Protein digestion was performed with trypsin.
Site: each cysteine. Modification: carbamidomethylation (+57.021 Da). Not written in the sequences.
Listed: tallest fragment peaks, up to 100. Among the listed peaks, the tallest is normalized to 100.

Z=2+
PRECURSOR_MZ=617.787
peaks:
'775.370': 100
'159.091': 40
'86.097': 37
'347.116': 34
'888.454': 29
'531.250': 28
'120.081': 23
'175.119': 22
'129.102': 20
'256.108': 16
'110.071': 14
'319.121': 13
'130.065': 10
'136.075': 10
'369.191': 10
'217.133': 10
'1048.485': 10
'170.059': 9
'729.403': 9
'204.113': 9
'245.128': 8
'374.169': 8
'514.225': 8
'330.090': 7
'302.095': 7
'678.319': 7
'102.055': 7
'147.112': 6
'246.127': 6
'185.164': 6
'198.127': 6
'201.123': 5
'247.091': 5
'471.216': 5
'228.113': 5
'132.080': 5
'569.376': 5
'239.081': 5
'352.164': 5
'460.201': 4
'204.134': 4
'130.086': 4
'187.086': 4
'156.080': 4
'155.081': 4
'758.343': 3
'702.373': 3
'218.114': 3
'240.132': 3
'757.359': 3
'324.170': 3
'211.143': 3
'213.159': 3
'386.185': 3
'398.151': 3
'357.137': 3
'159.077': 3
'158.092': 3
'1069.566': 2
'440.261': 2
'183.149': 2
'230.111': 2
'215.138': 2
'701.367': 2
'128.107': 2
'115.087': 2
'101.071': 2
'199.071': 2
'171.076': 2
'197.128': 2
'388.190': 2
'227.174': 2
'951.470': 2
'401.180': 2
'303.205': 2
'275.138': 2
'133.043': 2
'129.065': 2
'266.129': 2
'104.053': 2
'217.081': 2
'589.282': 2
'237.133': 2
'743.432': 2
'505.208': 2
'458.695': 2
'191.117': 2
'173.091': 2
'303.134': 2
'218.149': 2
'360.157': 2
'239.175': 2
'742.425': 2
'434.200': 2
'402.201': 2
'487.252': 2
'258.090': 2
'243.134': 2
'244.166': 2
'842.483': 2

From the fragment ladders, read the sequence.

The neutral mass calculated from the precursor m/z 617.787 and charge 2+ is 1233.559 Da.

y ladder from the C-terminus, baseline water + proton = 19.018:
y1 175.119: +156.101 = R
y? 434.200: +259.081 = a gap (could be C(+57.02) + V, or M + Q, in either order)
y? 531.250: +97.050 = P
y? 678.319: +147.069 = F
y? 775.370: +97.051 = P
y? 888.454: +113.084 = L/I
y? 1048.485: +160.031 = C(+57.02)
MH+ - last y ion: 186.08 = W

b series from the N-terminal end, starting value H+ (1.007):
b2 347.116: +346.109 = a gap (could be C(+57.02) + W, in either order)
b3 460.201: +113.085 = L/I

Sequence with mass gaps: WCLPFP[259.081]R. Read L as L or I.

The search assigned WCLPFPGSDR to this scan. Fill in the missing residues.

259.081 Da is GSD, whose residues add up to 259.080.
Calculated mass 1233.560 Da; observed 1233.559 Da.

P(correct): 99%
Marked peaks: 775.370 is y(7), 159.091 is imm. W, 86.097 is imm. L/I, 347.116 is b(2), 888.454 is y(8), 531.250 is y(5), 120.081 is imm. F, 175.119 is y(1), 319.121 is a(2), 217.133 is internal PF-28, 1048.485 is y(9), 245.128 is internal PF, 514.225 is y(5)-17, 678.319 is y(6), 460.201 is b(3), 155.081 is internal PG, 758.343 is y(7)-17, 757.359 is y(7)-18, 211.143 is internal LP, 357.137 is internal PGSD, 158.092 is y(1)-17, 183.149 is internal LP-28, 388.190 is y(7)^2, 133.043 is imm. C(cam), 266.129 is y(5)^2, 434.200 is y(4)